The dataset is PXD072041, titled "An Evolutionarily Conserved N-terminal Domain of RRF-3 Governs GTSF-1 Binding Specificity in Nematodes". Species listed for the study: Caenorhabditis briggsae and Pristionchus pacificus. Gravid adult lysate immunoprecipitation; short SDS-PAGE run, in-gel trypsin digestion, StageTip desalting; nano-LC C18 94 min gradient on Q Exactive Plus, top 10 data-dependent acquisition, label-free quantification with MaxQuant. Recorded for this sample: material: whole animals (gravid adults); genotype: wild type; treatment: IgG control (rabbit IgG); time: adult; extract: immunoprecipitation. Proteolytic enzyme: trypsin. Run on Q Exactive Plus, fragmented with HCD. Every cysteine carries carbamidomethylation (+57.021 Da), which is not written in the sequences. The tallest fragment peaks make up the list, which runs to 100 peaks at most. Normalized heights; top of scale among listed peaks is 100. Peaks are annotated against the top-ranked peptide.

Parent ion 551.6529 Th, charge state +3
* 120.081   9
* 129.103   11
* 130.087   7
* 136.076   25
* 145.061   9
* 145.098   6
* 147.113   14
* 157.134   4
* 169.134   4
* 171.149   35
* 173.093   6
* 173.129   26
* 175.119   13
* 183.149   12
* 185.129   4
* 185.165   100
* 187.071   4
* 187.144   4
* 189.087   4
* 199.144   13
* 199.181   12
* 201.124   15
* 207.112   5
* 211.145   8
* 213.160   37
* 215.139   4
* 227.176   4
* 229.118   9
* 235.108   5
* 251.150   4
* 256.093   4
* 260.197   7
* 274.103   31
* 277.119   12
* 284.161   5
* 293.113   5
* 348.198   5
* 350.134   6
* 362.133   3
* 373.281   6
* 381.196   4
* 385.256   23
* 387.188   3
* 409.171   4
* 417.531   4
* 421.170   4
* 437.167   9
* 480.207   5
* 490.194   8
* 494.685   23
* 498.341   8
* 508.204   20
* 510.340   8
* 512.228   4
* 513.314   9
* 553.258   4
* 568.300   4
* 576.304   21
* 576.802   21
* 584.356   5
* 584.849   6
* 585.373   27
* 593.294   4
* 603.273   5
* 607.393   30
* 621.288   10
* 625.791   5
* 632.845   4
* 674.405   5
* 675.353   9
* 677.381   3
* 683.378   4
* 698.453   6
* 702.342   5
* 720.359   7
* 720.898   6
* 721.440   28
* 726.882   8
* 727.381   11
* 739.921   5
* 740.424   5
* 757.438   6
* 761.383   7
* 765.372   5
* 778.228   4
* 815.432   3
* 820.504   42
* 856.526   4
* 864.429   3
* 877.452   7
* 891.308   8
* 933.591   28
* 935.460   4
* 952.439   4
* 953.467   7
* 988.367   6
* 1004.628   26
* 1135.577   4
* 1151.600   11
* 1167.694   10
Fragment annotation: 185.17 a2; 820.50 y7; 213.16 b2; 274.10 internal SGE; 607.39 y5; 721.44 y6; 933.59 y8; 1004.63 y9; 136.08 immonium Y; 147.11 y1; 129.10 y1-H2O; 1167.69 y10; 437.17 internal SGEY; 510.34 y4; 260.20 y2; 130.09 y1-NH3; 720.36 b7; 373.28 y3; 720.90 y13^2; 350.13 internal GEY; 702.34 b7-H2O; 187.14 y3^2; 421.17 internal GEYA; 256.09 internal SGE-H2O; 677.38 y12^2; 387.19 internal LSGE; 815.43 b8-H2O
Top candidate: VLSGEYAIVNPHLLK (99%)
Modifications: none; Backbone bonds with an ion: 12 of 14; From protein: Ribonucleoside-diphosphate reductase (WBGene00097680, A0A2A6BWK0); Protein positions: 635-649; Species: Pristionchus pacificus; Residues the ladder does not order: V1-L2, G4-E5